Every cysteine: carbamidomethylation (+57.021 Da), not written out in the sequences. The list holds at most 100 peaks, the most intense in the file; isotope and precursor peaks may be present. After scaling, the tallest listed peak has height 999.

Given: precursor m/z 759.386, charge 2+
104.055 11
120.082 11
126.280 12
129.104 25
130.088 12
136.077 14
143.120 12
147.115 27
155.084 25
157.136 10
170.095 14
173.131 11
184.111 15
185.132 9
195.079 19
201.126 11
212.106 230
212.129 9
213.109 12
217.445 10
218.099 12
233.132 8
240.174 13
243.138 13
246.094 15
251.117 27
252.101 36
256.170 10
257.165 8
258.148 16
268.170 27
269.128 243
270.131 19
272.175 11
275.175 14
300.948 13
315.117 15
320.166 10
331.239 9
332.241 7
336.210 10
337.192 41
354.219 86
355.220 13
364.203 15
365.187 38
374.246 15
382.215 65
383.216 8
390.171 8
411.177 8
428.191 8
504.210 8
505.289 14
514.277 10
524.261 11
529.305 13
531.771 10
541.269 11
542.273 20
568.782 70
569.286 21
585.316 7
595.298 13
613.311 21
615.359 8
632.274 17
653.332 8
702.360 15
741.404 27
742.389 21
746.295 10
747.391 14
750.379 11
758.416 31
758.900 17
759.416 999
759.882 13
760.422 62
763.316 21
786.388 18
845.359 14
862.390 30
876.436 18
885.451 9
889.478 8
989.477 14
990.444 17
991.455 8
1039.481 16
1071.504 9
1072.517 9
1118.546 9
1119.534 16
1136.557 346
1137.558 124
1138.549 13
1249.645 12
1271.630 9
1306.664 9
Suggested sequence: NPGIPYENQMVQK (firm, 99%)
Modified residues: none | Calculated monoisotopic mass: 1516.7344 Da | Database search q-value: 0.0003 | Precursor neutral mass: 1516.757 Da | Residues whose order the peaks leave open: P5-Y6, N8-Q9
What each peak is:
- 147.115: y1
- 275.175: y2
- 374.246: y3
- 505.289: y4
- 747.391: y6
- 876.436: y7
- 1136.557: y9
- 568.782: y9^2+
- 1249.645: y10
- 1306.664: y11
- 702.360: y12^2+
- 212.106: b2
- 269.128: b3
- 382.215: b4
- 129.104: y1-H2O
- 130.088: y1-NH3
- 257.165: y2-H2O
- 258.148: y2-NH3
- 1118.546: y9-H2O
- 1119.534: y9-NH3
- 195.079: b2-NH3
- 251.117: b3-H2O
- 252.101: b3-NH3
- 364.203: b4-H2O
- 365.187: b4-NH3
- 184.111: a2
- 354.219: a4
- 750.379: p-H2O^2+
- 155.084: PG internal
- 268.170: PGI internal
- 390.171: PYE internal
- 632.274: PYENQ internal
- 763.316: PYENQM internal
- 104.055: imm(M)
- 136.077: imm(Y)
- 213.109: b2 isotope
- 270.131: b3 isotope
- 355.220: a4 isotope
- 383.216: b4 isotope
- 569.286: y9^2+ isotope
- 1137.558: y9 isotope

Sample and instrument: Sample details: material: bacterial cells; medium: meat simulation medium; time: exponential growth phase. Digestion of the proteins employed trypsin. The instrument was Q Exactive HF-X, and the fragmentation method was HCD.